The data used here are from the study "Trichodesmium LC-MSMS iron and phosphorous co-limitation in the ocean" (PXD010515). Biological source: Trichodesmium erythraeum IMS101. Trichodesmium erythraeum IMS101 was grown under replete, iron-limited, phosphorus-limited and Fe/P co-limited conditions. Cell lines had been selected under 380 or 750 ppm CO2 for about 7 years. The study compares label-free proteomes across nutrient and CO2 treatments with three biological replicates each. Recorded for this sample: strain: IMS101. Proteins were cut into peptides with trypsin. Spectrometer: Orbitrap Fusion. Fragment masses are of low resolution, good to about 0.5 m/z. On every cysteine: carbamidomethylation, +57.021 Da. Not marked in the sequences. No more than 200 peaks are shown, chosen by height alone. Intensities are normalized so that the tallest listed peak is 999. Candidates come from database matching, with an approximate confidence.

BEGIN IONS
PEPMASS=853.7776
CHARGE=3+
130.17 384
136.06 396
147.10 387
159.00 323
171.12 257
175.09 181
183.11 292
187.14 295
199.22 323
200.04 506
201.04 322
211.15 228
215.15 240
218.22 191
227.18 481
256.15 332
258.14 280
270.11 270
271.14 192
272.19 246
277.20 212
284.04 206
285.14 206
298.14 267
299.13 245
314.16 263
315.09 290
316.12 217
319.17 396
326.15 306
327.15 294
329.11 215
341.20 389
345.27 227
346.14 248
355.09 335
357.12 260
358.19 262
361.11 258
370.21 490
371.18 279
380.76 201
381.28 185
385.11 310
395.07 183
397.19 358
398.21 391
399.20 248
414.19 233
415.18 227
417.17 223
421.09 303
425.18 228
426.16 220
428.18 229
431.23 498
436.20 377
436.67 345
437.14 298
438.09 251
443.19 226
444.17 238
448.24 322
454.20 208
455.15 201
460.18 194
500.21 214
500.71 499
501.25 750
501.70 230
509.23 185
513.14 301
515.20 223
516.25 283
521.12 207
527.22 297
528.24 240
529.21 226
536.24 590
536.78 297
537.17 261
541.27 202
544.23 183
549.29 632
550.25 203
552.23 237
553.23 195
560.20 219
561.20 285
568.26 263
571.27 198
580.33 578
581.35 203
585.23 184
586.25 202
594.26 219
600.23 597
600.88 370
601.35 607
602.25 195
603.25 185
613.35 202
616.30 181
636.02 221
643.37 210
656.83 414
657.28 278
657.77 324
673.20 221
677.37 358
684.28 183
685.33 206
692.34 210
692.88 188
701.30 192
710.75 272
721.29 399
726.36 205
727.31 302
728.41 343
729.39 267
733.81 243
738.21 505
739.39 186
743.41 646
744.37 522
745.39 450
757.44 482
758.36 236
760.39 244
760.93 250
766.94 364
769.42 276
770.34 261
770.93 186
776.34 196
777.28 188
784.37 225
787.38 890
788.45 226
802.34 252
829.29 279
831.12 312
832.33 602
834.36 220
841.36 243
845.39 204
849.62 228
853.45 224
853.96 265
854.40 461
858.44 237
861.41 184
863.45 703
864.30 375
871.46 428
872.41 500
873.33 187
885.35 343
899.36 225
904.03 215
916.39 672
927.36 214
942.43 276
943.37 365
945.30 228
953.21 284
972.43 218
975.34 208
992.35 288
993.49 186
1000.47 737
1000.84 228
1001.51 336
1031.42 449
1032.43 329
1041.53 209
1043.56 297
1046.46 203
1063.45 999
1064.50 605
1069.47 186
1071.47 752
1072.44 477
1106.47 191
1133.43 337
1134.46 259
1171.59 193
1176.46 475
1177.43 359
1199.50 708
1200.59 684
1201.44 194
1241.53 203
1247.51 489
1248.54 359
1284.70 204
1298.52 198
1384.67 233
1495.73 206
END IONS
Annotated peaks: 147.10 [y1 +K], 218.22 [y2 +A], 319.17 [y3 +T], 448.24 [y4 +E], 549.29 [y5 +T], 677.37 [y6 +Q], 863.45 [y7 +W], 992.35 [y8 +E], 1063.45 [y9 +A], 1176.46 [y10 +I], 1247.51 [y11 +A], 370.21 [b3 +NVR], 580.33 [b5 +PI], 743.41 [b6 +Y], 871.46 [b7 +Q], 436.20 [b7++], 1000.47 [b8 +E], 500.71 [b8++], 1071.47 [b9 +A], 536.24 [b9++], 1199.50 [b10 +Q], 656.83 [b11++ +L], 692.34 [b12++ +A], 784.37 [b14++ +IA], 1046.46 [y9-NH3], 726.36 [b6-NH3], 845.39 [y7-H2O or y15++], 1171.59 [b20++ or a10], 136.06 [Y immonium], 159.00 [W immonium], 550.25 [y5 M+1], 581.35 [b5 M+1], 864.30 [y7 M+1], 993.49 [y8 M+1], 1064.50 [y9 M+1], 1072.44 [b9 M+1], 1177.43 [y10 M+1], 1248.54 [y11 M+1]
Leading candidate: NVRPIYQEAQLAIAEWQTETAK
How sure: very high, 99%
Mods: none | Chemical formula: C114H179N31O36 | Monoisotopic mass: 2558.3129 Da | Bond coverage: 18 of 21 | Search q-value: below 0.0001 | Species: Trichodesmium erythraeum